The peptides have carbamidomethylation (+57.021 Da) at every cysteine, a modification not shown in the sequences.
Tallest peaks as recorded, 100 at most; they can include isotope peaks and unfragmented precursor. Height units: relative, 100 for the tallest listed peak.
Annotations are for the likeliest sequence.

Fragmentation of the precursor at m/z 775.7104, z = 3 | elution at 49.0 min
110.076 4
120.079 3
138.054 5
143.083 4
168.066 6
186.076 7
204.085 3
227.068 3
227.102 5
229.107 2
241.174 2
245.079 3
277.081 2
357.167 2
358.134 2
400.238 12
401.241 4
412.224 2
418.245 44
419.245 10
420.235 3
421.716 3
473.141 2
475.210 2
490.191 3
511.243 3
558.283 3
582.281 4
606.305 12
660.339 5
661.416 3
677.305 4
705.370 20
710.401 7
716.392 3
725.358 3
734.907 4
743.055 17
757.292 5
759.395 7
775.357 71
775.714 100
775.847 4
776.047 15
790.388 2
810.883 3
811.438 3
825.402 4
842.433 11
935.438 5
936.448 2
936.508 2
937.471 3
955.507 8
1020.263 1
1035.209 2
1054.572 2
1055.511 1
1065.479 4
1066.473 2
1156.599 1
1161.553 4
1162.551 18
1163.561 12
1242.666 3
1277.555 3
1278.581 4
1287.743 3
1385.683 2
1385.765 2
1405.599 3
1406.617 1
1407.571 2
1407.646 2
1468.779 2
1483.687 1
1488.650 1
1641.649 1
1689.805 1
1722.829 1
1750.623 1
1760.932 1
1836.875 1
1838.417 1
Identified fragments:
775.714 parent^3
705.370 y6
743.055 parent-98^3
776.047 parent^3 13C
606.305 y5
842.433 y7
955.507 y8
759.395 b6-98
677.305 b11-17^2
401.241 int STVL
825.402 y14^2
421.716 y7^2
811.438 b14-98^2
810.883 b13^2
1242.666 y11
1054.572 y9
1468.779 y13
1483.687 b12
Possible identities:
#1 KLRT[Phospho]PT[Phospho]PESTVLHVGCLTR 90%
Modifications: phosphorylation on T4 and phosphorylation on T6 | Elemental formula: C93H163N29O34P2S | Explained intensity: 40% | Bonds covered: 8 of 18 | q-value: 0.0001 | Neutral mass: 2324.109 Da | Stretches of unproven order: K1-P5, P7-E8, S9-T10, G15-R19

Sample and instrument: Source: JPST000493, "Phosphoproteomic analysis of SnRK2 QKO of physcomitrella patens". Recorded for this sample: organism: Physcomitrella patens. Protease used: trypsin. Spectra were acquired on TripleTOF 5600.